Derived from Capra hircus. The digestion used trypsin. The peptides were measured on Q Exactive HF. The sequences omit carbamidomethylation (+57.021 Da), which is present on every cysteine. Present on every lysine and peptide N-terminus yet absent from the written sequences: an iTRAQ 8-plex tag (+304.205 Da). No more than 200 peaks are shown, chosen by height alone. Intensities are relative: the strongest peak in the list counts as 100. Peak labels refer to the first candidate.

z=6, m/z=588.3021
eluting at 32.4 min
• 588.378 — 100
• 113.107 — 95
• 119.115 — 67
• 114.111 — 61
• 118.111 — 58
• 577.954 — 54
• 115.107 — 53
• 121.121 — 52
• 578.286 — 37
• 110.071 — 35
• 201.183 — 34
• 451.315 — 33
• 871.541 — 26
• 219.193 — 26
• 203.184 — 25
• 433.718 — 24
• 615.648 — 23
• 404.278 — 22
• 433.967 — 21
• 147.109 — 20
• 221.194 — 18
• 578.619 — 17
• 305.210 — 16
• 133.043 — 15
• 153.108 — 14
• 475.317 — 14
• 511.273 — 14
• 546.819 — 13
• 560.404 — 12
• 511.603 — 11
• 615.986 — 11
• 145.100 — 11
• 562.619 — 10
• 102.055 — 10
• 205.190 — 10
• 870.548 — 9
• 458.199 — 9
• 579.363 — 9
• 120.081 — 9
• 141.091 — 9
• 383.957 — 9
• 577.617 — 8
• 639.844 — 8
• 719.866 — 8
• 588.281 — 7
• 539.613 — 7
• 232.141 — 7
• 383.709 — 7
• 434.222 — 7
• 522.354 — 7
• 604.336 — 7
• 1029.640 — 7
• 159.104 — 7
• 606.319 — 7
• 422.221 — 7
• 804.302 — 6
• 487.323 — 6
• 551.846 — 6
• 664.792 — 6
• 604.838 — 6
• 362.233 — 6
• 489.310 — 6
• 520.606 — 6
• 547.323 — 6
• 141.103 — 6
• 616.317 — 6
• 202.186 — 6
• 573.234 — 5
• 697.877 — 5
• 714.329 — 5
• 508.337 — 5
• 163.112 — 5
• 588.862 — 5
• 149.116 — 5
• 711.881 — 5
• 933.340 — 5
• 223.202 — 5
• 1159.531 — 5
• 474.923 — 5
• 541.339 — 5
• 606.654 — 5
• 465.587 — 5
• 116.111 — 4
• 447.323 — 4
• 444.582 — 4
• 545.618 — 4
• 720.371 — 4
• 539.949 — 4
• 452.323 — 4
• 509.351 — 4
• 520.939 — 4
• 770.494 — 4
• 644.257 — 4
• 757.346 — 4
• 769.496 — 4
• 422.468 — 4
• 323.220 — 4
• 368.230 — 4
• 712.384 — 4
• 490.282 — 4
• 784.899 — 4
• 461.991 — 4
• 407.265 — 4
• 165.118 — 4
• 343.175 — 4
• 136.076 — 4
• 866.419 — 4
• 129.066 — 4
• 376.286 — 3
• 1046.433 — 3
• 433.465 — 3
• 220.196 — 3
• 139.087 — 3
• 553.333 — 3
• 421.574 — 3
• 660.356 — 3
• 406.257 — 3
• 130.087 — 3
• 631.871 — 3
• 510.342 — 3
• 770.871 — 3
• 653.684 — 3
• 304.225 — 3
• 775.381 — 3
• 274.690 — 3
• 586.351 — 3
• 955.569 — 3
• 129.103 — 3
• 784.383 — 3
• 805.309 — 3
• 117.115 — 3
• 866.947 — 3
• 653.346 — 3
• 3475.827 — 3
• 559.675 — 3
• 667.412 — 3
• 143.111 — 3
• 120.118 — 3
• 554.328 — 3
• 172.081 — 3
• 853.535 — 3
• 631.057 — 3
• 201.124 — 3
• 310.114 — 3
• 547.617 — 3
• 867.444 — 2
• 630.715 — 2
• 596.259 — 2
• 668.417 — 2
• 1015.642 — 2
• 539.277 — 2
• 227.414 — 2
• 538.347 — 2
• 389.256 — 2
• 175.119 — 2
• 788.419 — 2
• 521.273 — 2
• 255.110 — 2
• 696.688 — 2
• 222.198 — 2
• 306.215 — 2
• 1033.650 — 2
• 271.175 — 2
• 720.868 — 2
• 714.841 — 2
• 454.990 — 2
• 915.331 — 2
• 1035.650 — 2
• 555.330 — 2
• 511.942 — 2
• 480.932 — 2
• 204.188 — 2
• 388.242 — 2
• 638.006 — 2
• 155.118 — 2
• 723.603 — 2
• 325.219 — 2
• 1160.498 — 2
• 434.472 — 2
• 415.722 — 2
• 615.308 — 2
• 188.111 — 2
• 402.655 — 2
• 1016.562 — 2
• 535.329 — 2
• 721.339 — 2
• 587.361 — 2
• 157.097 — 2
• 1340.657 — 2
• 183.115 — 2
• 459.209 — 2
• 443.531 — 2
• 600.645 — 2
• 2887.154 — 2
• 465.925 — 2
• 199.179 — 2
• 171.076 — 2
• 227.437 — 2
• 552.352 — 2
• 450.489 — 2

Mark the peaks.
imm E = 102.055, imm H = 110.071, tag reporter = 113.107, tag reporter = 114.111, tag reporter = 115.107, tag reporter = 116.111, tag reporter = 117.115, tag reporter = 118.111, tag reporter = 119.115, tag reporter = 120.118, tag reporter = 121.121, imm C(cam) = 133.043, b2++ = 271.175, tag ion = 305.210, tag ion isotope = 306.215, int HGD = 310.114, b3+++ = 325.219, int DRA = 343.175, b4+++ = 368.230, a1 = 376.286, b1 = 404.278, b5+++ = 421.574, y1 = 451.315, y1 isotope = 452.323, int ADDR = 458.199, b6+++ = 474.923, b3++ = 487.323, y6++ = 489.310, b7+++ = 520.606, b7+++ isotope = 520.939, b7+++ 2nd isotope = 521.273, y2 = 522.354, b8+++ = 539.613, b8+++ isotope = 539.949, b2 = 541.339, y7++ = 546.819, y7++ isotope = 547.323, b4++ = 551.846, b4++ isotope = 552.352, b9+++ = 577.954, b9+++ isotope = 578.286, b9+++ 2nd isotope = 578.619, y8++ = 604.336, y8++ isotope = 604.838, b10+++ = 615.648, b10+++ isotope = 615.986, b10+++ 2nd isotope = 616.317, b5++ = 631.871, y9++ = 639.844, b11+++ = 653.346, b11+++ isotope = 653.684, b6++ = 711.881, b6++ isotope = 712.384, y10++ = 719.866, y10++ isotope = 720.371, y10++ 2nd isotope = 720.868, y11-H2O++ = 775.381, y11++ = 784.383, b9++ = 866.419

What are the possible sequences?
VHKECCHGDLLECADDRADLAK (99%)

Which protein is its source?
Albumin (ALB, P02769, Bos taurus), residues 264 to 285; number of other genes with the same peptide: 2.

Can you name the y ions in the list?
y1, y2, y6, y7, y8, y9, y10 and y11.

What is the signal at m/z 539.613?
The m/z 539.613 peak is b8+++, meaning the first 8 residues (VHKECCHG), charge 3+.

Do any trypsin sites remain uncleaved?
2, after K3 and R17.